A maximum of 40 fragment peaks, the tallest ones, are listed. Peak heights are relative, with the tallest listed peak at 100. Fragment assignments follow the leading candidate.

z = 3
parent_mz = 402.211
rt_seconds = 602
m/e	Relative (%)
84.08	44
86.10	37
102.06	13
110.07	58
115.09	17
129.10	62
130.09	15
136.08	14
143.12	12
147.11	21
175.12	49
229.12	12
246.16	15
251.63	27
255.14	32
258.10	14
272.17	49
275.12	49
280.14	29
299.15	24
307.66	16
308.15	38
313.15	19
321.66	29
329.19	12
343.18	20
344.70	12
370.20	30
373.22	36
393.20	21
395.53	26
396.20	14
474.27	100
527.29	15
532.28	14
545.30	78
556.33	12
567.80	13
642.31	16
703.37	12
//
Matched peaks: y4 474.27, y5 545.30, Imm-H 110.07, y1 175.12, y2 272.17, b2 275.12, Imm-L/I 86.10, y3 373.22, y2-NH3 255.14, b3-H2O 370.20, b6-H2O^2+ 321.66, b5^2+ 280.14, b4^2+ 251.63, b6-H2O 642.31, y5-H2O 527.29, parent-H2O^3+ 396.20, y7 703.37
Best match: HHLNGTATTPR
Confidence: very strong
Molecular formula: C50H81N19O16
Bond coverage: 8 of 10
Stretches of unproven order: L3-N4

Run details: Digestion of the proteins employed trypsin.